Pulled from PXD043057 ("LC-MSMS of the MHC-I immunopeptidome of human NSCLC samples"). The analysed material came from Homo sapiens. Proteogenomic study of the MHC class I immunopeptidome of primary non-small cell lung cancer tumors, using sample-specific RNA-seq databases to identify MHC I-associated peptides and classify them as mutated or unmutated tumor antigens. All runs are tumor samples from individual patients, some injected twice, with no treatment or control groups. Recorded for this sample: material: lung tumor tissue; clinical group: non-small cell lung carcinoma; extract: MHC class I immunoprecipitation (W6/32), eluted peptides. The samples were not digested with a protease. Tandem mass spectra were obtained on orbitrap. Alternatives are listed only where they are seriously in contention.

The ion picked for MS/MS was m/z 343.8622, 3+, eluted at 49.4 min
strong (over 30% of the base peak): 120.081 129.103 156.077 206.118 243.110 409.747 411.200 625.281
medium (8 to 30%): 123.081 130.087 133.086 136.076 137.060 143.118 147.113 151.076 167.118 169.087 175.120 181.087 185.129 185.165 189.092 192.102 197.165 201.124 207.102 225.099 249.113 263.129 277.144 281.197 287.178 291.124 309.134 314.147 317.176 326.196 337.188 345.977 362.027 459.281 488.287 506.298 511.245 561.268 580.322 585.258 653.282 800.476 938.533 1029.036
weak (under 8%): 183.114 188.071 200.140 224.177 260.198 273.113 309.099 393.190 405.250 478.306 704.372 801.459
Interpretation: KLYTLPASH, 99%
Elemental formula: C48H76N12O13 | Theoretical neutral mass: 1028.5655 Da | Matched intensity: 29% | Stretches of unproven order: K1-Y3
Assigned peaks:
- 156.077: y1
- 243.110: y2
- 314.147: y3
- 411.200: y4
- 405.250: b3
- 506.298: b4
- 225.099: y2-18
- 393.190: y4-18
- 224.177: b2-18
- 488.287: b4-18
- 478.306: a4
- 136.076: Y immonium